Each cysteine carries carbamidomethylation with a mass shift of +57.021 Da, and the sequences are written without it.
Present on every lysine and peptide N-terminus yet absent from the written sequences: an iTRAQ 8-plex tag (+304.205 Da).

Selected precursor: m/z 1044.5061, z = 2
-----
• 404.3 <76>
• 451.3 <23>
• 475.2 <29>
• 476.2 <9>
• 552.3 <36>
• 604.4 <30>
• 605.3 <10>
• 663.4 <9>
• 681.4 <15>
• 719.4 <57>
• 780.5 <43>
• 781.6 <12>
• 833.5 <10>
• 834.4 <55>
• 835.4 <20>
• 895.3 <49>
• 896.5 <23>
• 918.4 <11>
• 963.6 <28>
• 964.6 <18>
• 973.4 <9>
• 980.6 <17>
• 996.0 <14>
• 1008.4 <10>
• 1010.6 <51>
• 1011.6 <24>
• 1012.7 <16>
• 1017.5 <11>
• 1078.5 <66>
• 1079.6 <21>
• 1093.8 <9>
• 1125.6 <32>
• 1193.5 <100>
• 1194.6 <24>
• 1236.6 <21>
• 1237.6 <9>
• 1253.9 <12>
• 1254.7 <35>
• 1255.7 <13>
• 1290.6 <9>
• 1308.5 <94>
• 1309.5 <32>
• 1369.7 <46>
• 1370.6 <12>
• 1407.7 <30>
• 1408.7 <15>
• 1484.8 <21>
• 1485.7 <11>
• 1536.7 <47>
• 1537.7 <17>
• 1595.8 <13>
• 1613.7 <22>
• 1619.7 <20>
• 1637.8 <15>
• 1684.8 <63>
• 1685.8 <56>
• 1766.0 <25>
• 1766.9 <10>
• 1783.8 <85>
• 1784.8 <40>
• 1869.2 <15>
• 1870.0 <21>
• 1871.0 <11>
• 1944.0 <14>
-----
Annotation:
| m/z | ion |
|---|---|
| 1193.5 | b(8) |
| 1308.5 | b(9) |
| 404.3 | b(1) |
| 1078.5 | b(7) |
| 1684.8 | y(12) |
| 719.4 | b(4) |
| 1685.8 | y(12) isotope |
| 834.4 | b(5) |
| 1010.6 | y(6) |
| 895.3 | y(5) |
| 1536.7 | b(11) |
| 1369.7 | y(9) |
| 780.5 | y(4) |
| 552.3 | y(2) |
| 1254.7 | y(8) |
| 1125.6 | y(7) |
| 1309.5 | b(9) isotope |
| 1407.7 | b(10) |
| 604.4 | b(3) |
| 475.2 | b(2) |
| 963.6 | b(6) |
| 1011.6 | y(6) isotope |
| 1194.6 | b(8) isotope |
| 896.5 | y(5) isotope |
| 451.3 | y(1) |
| 1613.7 | y(11) |
| 1236.6 | y(8)-H2O |
| 1079.6 | b(7) isotope |
| 1484.8 | y(10) |
| 835.4 | b(5) isotope |
| 1619.7 | b(12)-H2O |
| 964.6 | b(6) isotope |
| 1537.7 | b(11) isotope |
| 681.4 | y(3) |
| 1637.8 | b(12) |
| 1408.7 | b(10) isotope |
| 1255.7 | y(8) isotope |
| 1595.8 | y(11)-H2O |
| 1370.6 | y(9) isotope |
| 781.6 | y(4) isotope |
| 1485.7 | y(10) isotope |
| 605.3 | b(3) isotope |
| 476.2 | b(2) isotope |
| 663.4 | y(3)-H2O |
| 1290.6 | b(9)-H2O |
Possible peptides: {"VAEDDEDDDVETK": "very strong, 99%"}
PTMs: only the fixed ones | Chemical formula: C72[13C]14H138N20[15N]2O37 | Precursor mass error: -1.3 ppm | Share of listed intensity explained: 81% | Observed mass: 2086.998 Da

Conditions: Organism of origin: Rattus rattus. Experimental condition: material: INS-1E insulinoma cells; strain: INS-1E. The peptides come from proteins digested with trypsin. The spectra come from LTQ Orbitrap Velos, and fragmentation was by CID. Fragments were measured at unit resolution, so match them within 0.5 m/z.